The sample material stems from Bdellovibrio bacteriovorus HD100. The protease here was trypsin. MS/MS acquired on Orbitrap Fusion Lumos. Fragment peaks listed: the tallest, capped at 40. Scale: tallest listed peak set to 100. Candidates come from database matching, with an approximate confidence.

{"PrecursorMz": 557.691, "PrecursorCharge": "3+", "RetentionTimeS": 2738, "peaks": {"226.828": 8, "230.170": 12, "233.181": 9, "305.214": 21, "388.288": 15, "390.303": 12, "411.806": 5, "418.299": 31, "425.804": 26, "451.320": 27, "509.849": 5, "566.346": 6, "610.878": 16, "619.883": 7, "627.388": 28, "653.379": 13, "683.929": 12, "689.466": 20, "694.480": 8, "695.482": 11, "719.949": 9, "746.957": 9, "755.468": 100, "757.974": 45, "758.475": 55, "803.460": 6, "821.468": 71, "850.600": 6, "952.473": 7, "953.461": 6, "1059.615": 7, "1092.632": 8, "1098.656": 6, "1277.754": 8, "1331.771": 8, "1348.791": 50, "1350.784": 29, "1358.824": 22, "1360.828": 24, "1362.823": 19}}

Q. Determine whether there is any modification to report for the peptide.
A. Yes. To be listed: a TMTpro tag on the N-terminus, a TMTpro tag on K2 and a TMTpro tag on K7.

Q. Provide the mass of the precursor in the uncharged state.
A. 1670.051 Da, from (m/z − 1.00728) × 3.

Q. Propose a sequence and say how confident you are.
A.
- (+304.21)-IK(+304.21)PASDK(+304.21) | 99%

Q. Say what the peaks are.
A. cleaved tag 305.214, a(1) 390.303, b(1) 418.299, b(2)++ 425.804, y(1) 451.320, b(4)++ 509.849, y(2) 566.346, b(6)++ 610.878, y(6)++ 627.388, y(3) 653.379, y(5)-H2O 803.460, y(5) 821.468, b(2) 850.600

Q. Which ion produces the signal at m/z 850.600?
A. m/z 850.600 is due to b(2), that is, the first 2 residues (IK), charge 1+.

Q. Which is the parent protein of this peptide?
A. Probable acyl-CoA carboxylase alpha chain protein (Bd3577, Q6MHG8), residues 120 to 126.

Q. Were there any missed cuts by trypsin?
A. No missed cleavages.

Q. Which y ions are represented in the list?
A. y1, y2, y3, y5 and y6.